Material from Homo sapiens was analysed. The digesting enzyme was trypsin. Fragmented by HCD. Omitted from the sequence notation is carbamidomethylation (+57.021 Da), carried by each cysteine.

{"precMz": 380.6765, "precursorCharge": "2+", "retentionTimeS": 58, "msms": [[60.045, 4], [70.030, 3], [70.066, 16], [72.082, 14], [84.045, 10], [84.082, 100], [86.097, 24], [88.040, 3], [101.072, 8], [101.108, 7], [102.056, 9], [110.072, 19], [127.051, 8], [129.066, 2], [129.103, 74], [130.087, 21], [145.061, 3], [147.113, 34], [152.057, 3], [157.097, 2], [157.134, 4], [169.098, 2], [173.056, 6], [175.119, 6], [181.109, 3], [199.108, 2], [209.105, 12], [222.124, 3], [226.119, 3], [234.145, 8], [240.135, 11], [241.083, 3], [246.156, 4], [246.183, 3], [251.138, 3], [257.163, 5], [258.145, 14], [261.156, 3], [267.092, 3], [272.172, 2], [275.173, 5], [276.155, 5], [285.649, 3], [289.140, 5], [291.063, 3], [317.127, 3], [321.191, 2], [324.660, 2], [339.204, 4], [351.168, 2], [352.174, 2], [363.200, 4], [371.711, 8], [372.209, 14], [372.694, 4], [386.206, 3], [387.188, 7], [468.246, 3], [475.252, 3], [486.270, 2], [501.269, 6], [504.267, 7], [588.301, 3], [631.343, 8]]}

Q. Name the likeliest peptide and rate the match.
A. GDSPQEK
Estimated confidence: strong

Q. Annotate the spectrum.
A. 147.113 y1 +K, 276.155 y2 +E, 501.269 y4 +PQ, 251.138 y4^2+, 588.301 y5 +S, 173.056 b2 +GD, 129.103 y1-H2O, 130.087 y1-NH3, 258.145 y2-H2O, 386.206 y3-H2O, 387.188 y3-NH3, 285.649 y5-H2O^2+, 145.061 a2, 60.045 imm(S), 70.066 imm(P), 84.045 imm(E-H2O), 84.082 imm(K-NH3), 88.040 imm(D), 101.072 imm(Q), 101.108 imm(K), 102.056 imm(E)